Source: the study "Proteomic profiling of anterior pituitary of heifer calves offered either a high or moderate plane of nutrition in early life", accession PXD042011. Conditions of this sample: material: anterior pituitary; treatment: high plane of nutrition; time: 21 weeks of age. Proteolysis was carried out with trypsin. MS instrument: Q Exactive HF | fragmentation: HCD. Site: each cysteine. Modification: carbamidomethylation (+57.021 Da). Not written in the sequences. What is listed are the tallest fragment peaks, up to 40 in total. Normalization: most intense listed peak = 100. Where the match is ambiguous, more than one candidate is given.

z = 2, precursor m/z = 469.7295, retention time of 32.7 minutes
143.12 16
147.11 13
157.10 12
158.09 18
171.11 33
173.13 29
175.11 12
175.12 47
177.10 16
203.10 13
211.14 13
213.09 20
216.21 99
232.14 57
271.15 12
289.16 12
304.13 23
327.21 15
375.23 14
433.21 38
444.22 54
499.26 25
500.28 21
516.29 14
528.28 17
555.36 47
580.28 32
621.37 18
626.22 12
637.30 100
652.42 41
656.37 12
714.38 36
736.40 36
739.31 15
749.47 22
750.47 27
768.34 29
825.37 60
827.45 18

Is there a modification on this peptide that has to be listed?
No reportable modification.

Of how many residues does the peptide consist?
It has 9 residues.

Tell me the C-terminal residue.
It is arginine (R).

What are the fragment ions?
175.12 is y1 +R | 433.21 is y4 +GNS | 580.28 is y5 +F | 637.30 is y6 +G | 768.34 is y7 +M | 825.37 is y8 +G | 171.11 is b2 +LG | 158.09 is y1-NH3 | 143.12 is a2

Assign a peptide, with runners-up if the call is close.
LGMGFGNSR
Match confidence: almost certain, 99%
Another precursor seems to contribute: KGGDGIKPPPIIGR (3+), giving 232.14 is y2 | 528.28 is b6 | 555.36 is y5 | 652.42 is y6 | 749.47 is y7